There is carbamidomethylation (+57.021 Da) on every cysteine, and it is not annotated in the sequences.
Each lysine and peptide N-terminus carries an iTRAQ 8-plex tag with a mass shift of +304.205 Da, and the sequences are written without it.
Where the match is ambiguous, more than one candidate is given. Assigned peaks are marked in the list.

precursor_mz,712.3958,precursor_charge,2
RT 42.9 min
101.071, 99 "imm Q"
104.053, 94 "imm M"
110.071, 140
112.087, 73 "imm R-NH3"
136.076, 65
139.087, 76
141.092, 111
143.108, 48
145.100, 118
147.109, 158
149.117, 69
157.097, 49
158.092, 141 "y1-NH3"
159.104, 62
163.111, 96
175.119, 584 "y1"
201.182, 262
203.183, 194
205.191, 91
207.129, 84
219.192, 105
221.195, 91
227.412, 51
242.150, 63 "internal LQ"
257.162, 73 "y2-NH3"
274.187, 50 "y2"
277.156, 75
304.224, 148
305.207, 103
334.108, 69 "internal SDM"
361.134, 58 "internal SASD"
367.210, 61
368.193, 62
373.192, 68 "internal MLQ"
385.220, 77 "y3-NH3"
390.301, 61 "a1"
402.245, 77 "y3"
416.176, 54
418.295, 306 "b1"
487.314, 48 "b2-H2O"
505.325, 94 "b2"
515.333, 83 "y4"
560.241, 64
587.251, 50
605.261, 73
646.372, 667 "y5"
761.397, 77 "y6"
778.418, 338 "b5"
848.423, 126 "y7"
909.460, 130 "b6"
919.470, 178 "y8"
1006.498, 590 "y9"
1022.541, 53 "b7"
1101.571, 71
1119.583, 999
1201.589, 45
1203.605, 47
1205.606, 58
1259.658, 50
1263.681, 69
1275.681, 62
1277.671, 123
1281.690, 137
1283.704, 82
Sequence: LSASDMLQVR
Conf.: confident, 99%
Calculated mass: 1422.7808 Da | Mass error: -2.6 ppm | Precursor neutral mass: 1422.777 Da | Order taken from the database: none

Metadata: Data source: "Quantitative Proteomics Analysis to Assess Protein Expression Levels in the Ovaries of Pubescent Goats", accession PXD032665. Material from Capra hircus was analysed. Conditions of this sample: strain: Anhui white goat; material: ovary; itraq mix: prepubertal and pubertal ovaries. The protein sample was treated with trypsin for digestion. Spectra from Q Exactive HF.